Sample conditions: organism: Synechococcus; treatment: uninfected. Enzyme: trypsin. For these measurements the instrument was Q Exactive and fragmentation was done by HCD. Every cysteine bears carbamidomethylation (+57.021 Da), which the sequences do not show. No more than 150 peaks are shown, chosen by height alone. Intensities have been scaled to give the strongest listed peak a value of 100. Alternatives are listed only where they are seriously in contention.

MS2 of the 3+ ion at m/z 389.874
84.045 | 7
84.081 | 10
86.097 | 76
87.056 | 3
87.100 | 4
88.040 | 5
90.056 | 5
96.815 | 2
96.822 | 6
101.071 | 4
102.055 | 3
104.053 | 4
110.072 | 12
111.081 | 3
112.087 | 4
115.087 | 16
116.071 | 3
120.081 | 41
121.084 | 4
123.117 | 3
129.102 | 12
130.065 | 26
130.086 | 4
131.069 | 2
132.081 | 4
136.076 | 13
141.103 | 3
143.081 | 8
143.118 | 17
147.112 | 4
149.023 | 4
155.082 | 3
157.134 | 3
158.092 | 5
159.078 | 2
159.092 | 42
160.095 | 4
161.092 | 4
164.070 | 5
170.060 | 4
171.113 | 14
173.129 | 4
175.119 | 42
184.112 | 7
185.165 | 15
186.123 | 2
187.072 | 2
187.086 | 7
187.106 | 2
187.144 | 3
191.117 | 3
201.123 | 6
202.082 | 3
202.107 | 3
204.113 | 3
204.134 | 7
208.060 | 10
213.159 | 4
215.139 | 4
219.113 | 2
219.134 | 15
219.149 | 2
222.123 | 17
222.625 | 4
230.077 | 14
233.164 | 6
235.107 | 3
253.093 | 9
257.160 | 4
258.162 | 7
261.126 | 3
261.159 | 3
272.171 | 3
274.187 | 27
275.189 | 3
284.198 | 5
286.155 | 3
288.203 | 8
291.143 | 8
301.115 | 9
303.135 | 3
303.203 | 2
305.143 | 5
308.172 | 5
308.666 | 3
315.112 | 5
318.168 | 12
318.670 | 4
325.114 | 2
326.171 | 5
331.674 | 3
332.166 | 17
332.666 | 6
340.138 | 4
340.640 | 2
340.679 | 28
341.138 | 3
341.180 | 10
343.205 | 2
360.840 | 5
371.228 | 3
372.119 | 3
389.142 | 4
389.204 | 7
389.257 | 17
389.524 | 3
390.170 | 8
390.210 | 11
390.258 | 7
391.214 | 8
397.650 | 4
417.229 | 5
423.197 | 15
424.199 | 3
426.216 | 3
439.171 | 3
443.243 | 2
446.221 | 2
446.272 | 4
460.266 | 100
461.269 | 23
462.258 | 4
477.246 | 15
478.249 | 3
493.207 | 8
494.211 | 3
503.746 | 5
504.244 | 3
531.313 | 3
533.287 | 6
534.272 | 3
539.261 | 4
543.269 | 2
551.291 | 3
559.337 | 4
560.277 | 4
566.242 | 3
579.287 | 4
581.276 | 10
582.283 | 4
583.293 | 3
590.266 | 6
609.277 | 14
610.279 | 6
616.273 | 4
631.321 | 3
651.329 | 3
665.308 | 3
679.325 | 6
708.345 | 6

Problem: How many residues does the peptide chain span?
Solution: 9 residues.

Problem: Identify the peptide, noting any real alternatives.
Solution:
  GLHDWVWVR	0.99

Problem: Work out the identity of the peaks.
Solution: 86.097 = Imm-L/I | 87.100 = Imm-L/I M+1 | 88.040 = Imm-D | 110.072 = Imm-H | 112.087 = Imm-R-NH3 | 143.118 = a2 | 158.092 = y1-NH3 | 159.092 = Imm-W | 160.095 = Imm-W M+1 | 171.113 = b2 | 175.119 = y1 | 222.123 = y3-NH3++ | 222.625 = y3-NH3++ M+1 | 253.093 = internal HD | 257.160 = y2-NH3 | 274.187 = y2 | 275.189 = y2 M+1 | 286.155 = internal WV | 305.143 = b5++ | 308.172 = b3 | 423.197 = b4 | 424.199 = b4 M+1 | 439.171 = internal HDW | 443.243 = y3-NH3 | 460.266 = y3 | 461.269 = y3 M+1 | 559.337 = y4 | 609.277 = b5 | 610.279 = b5 M+1 | 708.345 = b6

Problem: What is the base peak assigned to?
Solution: m/z: 460.266 | Ion: y3 | Description: the last 3 residues (WVR), charge 1+

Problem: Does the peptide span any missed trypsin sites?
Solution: No, none.

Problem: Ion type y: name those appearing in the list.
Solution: y1, y2, y3 and y4.

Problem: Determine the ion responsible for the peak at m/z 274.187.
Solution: The peak at m/z 274.187 is the ion y2, which here means the last 2 residues (VR), charge 1+.